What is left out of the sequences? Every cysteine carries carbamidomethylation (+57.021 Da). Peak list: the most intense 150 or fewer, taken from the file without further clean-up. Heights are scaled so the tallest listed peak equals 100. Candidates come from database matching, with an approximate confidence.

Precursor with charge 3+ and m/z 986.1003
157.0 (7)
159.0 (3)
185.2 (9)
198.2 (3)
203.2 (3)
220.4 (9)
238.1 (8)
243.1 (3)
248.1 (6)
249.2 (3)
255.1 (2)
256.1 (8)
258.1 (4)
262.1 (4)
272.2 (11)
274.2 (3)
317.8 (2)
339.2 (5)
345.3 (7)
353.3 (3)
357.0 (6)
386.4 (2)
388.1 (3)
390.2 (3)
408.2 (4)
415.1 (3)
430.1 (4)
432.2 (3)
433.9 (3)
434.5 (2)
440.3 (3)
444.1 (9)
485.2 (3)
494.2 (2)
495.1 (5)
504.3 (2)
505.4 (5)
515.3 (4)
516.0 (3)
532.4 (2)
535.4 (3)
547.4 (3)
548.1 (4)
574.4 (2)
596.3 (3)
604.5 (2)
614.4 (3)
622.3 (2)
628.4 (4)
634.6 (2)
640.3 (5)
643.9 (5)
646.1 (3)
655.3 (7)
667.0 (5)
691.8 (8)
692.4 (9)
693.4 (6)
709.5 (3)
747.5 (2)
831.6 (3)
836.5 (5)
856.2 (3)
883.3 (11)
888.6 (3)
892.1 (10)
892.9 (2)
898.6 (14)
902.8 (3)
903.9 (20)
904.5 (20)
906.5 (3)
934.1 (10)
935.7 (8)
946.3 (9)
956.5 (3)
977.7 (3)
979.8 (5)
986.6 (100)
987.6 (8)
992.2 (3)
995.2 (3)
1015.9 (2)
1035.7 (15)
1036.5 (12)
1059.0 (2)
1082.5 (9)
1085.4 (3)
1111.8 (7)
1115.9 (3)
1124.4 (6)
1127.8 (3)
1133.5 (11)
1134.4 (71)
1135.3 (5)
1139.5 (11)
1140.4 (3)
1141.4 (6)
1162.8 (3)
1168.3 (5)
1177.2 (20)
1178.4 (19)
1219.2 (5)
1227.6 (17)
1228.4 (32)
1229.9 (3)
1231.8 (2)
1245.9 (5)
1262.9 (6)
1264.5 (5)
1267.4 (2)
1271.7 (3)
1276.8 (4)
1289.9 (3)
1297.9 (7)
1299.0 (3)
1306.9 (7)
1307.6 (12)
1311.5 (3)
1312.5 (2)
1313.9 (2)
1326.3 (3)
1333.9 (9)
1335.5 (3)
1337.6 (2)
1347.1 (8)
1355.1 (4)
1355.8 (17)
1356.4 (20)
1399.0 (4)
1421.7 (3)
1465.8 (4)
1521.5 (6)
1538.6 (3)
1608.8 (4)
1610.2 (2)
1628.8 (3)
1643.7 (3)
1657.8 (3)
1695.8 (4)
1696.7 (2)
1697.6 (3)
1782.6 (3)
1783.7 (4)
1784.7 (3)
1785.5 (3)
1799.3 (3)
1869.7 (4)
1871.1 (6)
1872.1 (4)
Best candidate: CSPSATSPVSLSSSSTSGHGSTSDCLFPR 0.99
Modifications: only the fixed ones
Calculated mass: 2955.2975 Da
Precursor mass error: -6.2 ppm
Share of listed intensity explained: 22%
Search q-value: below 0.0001
Protein match: Insulin receptor substrate 1 (IRS1, P35568)
Location: 382-410
Taxon: Homo sapiens
Order taken from the database: C1-S2, S7-V9, S15-H19, S21-D24, L26-F27, P28-R29
Fragment matches:
157.0,y(1)-H2O
248.1,b(2)
272.2,y(2)
345.3,b(3)
432.2,b(4)
532.4,y(4)
692.4,y(5)
883.3,y(17)-H2O 2+ or y(17)-NH3 2+
892.1,y(17) 2+
903.9,y(27) 3+
935.7,y(18) 2+
992.2,y(19) 2+
1035.7,y(20) 2+
1082.5,y(9)
1133.5,y(22) 2+ or b(24) 2+
1139.5,y(10)
1140.4,y(10) M+1
1177.2,y(23) 2+
1227.6,y(24) 2+
1297.9,y(26)-H2O 2+
1306.9,y(26) 2+
1333.9,y(12) or b(27)-H2O 2+
1608.8,y(15)
1695.8,y(16)
1696.7,y(16) M+1
1869.7,y(18)

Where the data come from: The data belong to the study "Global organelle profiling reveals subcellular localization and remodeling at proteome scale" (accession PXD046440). The study covers Homo sapiens and Human coronavirus OC43. Experimental condition: strain: HEK293; material: cells. Digestion was done with trypsin. The instrument was Orbitrap Fusion Lumos, and the fragmentation method was HCD. Expect fragment mass errors of up to 0.5 m/z.